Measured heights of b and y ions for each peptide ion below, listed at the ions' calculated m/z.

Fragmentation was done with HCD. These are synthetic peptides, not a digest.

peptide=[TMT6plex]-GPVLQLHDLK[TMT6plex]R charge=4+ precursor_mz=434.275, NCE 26
175.119 40 y1
287.192 230 b1
299.854 70 y5+++
323.234 150 y3++
337.548 80 y6+++
380.235 30 y7+++
380.748 130 y4++
384.244 30 b2
417.929 90 y8+++
449.277 619 y5++
483.313 999 b3
487.803 20 b7++
505.819 779 y6++
520.661 30 b10+++
545.316 40 b8++
569.848 869 y7++
596.397 310 b4
626.390 300 y8++
675.925 20 y9++
724.456 160 b5
837.540 40 b6

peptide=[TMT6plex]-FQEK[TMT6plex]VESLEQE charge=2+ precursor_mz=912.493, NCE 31
148.060 40 y1
276.119 130 y2
377.239 170 b1
505.297 90 b2
545.837 190 b5++
610.358 430 b6++
634.340 170 b3
653.874 420 b7++
710.416 440 b8++
774.937 999 b9++
838.967 589 b10++
991.598 80 b4
1090.666 60 b5
1190.647 60 y8
1306.741 50 b7

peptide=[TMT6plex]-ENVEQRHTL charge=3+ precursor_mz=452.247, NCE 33
132.102 80 y1
233.150 240 y2
327.688 110 y5++
359.213 170 b1
370.208 40 y3
392.209 20 y6++
441.743 10 y7++
473.256 999 b2
493.267 719 b6++
498.765 20 y8++
526.310 90 y4
561.796 669 b7++
572.324 380 b3
612.320 110 b8++
654.368 260 y5
701.367 240 b4
783.411 180 y6
829.425 30 b5
985.526 30 b6

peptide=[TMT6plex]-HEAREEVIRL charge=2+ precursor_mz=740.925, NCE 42
132.102 147 y1
288.203 294 y2
367.229 881 b1
401.287 147 y3
491.251 646 b6++
493.293 323 y8++
496.272 999 b2
500.355 411 y4
540.785 470 b7++
567.309 264 b3
597.327 441 b8++
629.398 353 y5
675.378 558 b9++
723.410 353 b4
981.495 235 b6
985.579 176 y8
1080.564 294 b7
1193.648 588 b8

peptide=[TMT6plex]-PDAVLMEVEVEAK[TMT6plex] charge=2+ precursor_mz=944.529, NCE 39
376.276 470 y1
442.250 999 b2
447.313 480 y2
513.287 599 b3
576.355 250 y3
612.355 599 b4
675.424 190 y4
725.440 410 b5
804.466 150 y5
856.480 190 b6
903.535 120 y6
985.523 310 b7
1032.578 90 y7
1084.591 120 b8
1163.618 100 y8
1213.634 140 b9
1276.702 100 y9
1312.702 50 b10
1375.770 30 y10
1441.745 40 b11
1446.807 50 y11

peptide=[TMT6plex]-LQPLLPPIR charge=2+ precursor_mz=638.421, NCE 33
175.119 559 y1
343.254 679 b1
385.256 30 y3
471.313 999 b2
482.309 450 y4
568.366 30 b3
595.393 80 y5
681.450 320 b4
708.477 40 y6
794.534 969 b5
805.529 929 y7
891.586 20 b6
933.588 420 y8
1101.723 90 b8

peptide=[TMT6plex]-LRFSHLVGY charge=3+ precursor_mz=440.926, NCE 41
182.081 649 y1
239.103 220 y2
250.181 160 b2++
323.716 30 b3++
343.254 50 b1
367.232 370 b4++
435.761 999 b5++
492.303 120 b6++
499.355 50 b2
646.424 70 b3
733.456 460 b4
870.515 320 b5

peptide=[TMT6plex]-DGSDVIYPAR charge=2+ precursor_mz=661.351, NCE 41
175.119 480 y1
246.156 20 y2
343.209 200 y3
345.197 140 b1
402.219 30 b2
489.251 160 b3
506.272 120 y4
604.278 999 b4
619.356 60 y5
703.346 619 b5
718.425 340 y6
816.430 320 b6
833.452 30 y7
920.484 20 y8
977.505 210 y9
979.493 70 b7

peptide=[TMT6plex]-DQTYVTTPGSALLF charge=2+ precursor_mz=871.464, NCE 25
166.086 10 y1
279.170 110 y2
392.254 30 y3
463.292 20 y4
574.303 20 b3
704.398 390 y7
737.367 110 b4
805.445 40 y8
836.435 390 b5
906.493 10 y9
937.483 260 b6
1038.531 999 b7
1192.605 20 b9
1279.637 50 b10
1350.674 130 b11
1463.758 110 b12

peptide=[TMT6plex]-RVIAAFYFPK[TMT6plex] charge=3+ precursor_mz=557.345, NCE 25
237.168 330 y2++
310.702 130 y3++
335.234 10 b4++
370.753 50 b5++
376.276 90 y1
444.287 220 b6++
473.328 999 y2
525.819 659 b7++
599.353 919 b8++
620.397 210 y3
647.879 20 b9++
740.498 40 b5
783.460 70 y4
887.566 110 b6
1050.630 170 b7
1197.698 90 b8

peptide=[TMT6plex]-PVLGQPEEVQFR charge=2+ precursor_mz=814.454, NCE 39
175.119 529 y1
322.187 130 y2
327.223 80 b1
426.291 999 b2
450.246 110 y3
539.375 500 b3
549.314 440 y4
596.397 360 b4
678.357 270 y5
724.456 829 b5
807.400 30 y6
904.452 420 y7
950.551 100 b7
1032.511 50 y8
1079.593 180 b8
1089.532 350 y9
1178.662 60 b9
1202.616 210 y10
1301.685 70 y11
1306.720 20 b10
1453.789 80 b11

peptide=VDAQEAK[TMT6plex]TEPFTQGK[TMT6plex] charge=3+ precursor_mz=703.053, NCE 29
215.103 80 b2
286.140 30 b3
331.705 20 y4++
376.276 90 y1
414.198 30 b4
433.297 300 y2
453.766 490 y6++
486.272 60 b7++
536.795 80 b8++
561.356 230 y3
601.317 130 b9++
614.278 40 b6
662.403 320 y4
747.440 30 y9++
782.959 130 y10++
809.472 90 y5
847.480 130 y11++
906.525 999 y6
911.509 30 y12++
947.028 40 y13++
971.536 30 b7
1035.567 30 y7
1201.626 320 b9

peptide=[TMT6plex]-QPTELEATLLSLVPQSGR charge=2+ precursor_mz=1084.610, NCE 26
175.119 40 y1
358.229 999 b1
544.284 529 y5
556.329 50 b3
643.352 110 y6
685.372 150 b4
798.456 100 b5
843.468 120 y8
927.498 100 b6
956.552 110 y9
998.536 70 b7
1099.583 50 b8
1212.667 70 b9
1241.721 60 y12
1370.764 50 y13
1624.936 110 b13
1810.991 90 y17

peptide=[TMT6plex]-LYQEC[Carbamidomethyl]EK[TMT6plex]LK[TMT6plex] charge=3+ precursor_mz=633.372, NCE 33
343.254 579 b1
376.276 430 y1
423.812 490 y3++
488.334 120 y4++
489.360 220 y2
506.318 240 b2
568.349 440 y5++
632.870 529 y6++
696.900 350 y7++
705.379 190 b7++
761.921 290 b8++
763.419 190 b4
778.431 999 y8++
846.618 70 y3
1052.492 110 b6